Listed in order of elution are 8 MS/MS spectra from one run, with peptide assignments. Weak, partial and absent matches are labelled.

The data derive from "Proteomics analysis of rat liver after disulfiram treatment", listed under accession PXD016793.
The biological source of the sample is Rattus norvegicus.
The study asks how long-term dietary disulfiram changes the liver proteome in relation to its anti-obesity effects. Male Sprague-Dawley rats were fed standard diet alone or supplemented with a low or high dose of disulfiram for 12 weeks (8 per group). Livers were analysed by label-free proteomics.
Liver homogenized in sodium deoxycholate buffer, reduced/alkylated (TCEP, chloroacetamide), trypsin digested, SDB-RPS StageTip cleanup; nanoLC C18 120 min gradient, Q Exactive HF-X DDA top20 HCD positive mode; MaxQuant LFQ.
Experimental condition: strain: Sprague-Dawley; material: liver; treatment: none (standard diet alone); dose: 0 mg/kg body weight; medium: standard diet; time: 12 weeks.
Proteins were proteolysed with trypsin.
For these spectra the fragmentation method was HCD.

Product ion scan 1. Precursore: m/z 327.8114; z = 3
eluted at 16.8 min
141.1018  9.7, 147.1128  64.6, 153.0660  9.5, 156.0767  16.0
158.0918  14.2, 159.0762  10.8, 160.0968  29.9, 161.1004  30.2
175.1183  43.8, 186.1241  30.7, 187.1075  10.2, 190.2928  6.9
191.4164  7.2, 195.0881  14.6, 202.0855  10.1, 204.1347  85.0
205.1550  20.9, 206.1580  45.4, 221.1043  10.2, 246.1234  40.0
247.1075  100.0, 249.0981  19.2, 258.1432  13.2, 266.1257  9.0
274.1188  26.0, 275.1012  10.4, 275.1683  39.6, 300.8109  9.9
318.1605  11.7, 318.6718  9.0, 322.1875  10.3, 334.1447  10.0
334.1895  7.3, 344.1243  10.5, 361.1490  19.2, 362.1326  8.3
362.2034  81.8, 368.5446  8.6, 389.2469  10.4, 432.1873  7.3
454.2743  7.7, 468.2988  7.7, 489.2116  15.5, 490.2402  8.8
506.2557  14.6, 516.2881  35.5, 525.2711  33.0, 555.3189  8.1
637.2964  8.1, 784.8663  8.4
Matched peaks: -
Interpretation: no confident match

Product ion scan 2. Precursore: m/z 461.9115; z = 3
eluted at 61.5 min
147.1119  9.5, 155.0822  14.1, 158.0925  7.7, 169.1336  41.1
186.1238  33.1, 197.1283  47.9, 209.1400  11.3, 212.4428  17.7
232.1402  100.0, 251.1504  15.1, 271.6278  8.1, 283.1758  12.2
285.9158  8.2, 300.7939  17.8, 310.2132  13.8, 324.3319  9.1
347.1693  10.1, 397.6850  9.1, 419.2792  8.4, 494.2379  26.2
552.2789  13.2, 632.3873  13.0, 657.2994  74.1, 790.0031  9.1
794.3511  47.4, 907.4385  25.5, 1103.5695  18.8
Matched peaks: -
Interpretation: unknown

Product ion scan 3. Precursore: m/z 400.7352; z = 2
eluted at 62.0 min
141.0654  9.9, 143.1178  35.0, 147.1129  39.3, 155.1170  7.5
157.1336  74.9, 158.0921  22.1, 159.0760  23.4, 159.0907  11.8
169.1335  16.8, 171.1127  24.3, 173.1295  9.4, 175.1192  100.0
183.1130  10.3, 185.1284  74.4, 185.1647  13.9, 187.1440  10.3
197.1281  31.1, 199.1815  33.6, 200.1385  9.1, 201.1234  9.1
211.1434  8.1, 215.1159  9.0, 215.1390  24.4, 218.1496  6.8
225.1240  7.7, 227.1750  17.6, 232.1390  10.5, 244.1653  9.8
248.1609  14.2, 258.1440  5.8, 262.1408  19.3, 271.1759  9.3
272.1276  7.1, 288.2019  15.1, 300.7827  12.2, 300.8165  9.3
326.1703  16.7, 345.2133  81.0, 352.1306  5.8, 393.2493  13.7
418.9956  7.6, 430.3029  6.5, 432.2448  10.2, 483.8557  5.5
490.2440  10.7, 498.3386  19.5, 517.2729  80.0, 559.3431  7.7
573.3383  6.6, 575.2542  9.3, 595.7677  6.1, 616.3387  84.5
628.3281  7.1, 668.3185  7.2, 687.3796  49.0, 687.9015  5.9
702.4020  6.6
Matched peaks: -
Interpretation: not identified

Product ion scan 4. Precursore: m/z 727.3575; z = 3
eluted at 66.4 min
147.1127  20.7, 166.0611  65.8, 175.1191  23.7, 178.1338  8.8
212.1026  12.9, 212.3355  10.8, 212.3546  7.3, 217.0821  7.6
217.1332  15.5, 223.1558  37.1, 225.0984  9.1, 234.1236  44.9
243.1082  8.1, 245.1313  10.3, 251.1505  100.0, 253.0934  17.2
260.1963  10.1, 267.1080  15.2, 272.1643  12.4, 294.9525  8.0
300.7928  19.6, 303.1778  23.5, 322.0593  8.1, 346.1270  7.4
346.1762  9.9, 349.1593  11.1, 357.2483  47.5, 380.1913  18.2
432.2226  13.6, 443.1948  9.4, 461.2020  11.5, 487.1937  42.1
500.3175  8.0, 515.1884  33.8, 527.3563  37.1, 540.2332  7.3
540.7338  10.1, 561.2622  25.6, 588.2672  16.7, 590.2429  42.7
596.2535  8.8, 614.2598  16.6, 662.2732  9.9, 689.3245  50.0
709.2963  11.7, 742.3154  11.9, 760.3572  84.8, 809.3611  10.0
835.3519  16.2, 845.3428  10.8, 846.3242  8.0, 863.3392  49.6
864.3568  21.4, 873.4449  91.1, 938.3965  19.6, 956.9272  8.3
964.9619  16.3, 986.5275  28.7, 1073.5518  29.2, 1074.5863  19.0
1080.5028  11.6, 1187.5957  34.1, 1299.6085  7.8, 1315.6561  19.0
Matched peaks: -
Interpretation: unknown

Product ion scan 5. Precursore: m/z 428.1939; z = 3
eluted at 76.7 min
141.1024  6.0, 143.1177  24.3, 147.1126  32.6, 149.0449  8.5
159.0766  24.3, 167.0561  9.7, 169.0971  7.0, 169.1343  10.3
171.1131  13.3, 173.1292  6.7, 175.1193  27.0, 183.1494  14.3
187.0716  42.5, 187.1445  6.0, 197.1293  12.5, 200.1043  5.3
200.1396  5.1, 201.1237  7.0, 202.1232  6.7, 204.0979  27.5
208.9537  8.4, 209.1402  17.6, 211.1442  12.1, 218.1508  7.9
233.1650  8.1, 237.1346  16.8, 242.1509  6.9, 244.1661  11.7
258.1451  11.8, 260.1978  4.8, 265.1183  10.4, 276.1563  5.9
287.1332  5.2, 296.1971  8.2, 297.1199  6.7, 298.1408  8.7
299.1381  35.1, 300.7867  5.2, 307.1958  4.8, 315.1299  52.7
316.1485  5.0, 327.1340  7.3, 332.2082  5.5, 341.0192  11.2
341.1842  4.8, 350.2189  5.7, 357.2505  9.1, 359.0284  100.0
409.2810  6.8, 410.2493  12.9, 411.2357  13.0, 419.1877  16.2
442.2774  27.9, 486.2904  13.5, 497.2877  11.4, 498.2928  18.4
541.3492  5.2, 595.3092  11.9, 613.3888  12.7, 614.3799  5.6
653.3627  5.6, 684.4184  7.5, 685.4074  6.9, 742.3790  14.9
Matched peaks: -
Interpretation: unknown

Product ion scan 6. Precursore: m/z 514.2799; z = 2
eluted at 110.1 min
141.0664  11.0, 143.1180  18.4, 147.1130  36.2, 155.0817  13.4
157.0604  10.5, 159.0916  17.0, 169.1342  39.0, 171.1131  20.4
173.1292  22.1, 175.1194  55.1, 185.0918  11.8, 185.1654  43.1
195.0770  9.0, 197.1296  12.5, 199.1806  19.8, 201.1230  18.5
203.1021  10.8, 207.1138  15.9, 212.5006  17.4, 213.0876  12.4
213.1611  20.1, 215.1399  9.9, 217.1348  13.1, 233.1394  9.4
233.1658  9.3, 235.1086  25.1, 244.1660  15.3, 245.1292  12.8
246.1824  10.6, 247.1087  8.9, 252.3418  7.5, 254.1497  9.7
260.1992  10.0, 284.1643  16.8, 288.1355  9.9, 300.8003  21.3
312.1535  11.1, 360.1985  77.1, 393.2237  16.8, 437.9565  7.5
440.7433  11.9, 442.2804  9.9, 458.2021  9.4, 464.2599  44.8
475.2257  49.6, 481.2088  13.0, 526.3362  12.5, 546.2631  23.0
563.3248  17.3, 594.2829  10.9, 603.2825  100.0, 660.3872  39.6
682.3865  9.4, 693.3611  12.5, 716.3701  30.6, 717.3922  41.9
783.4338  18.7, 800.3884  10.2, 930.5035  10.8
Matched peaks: -
Interpretation: no confident match

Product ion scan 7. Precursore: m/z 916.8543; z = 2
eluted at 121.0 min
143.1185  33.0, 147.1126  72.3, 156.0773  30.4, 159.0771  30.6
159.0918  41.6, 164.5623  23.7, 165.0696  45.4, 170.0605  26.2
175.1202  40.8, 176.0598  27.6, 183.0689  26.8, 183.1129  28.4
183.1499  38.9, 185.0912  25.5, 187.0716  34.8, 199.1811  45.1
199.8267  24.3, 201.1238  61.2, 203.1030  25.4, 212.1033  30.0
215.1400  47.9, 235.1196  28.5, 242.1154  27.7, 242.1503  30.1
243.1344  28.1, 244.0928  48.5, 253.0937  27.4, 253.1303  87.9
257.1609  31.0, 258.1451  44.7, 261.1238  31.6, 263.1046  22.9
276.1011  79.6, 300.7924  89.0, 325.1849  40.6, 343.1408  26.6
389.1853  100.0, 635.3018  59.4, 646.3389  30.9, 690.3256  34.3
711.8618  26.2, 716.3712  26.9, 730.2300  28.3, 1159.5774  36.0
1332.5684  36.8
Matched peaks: -
Interpretation: unidentified

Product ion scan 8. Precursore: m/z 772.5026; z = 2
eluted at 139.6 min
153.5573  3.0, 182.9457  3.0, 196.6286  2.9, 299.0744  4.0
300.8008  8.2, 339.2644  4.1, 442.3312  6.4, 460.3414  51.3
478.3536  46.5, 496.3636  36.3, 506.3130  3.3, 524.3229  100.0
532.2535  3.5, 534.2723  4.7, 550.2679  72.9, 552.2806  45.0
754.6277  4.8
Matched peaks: -
Interpretation: not identified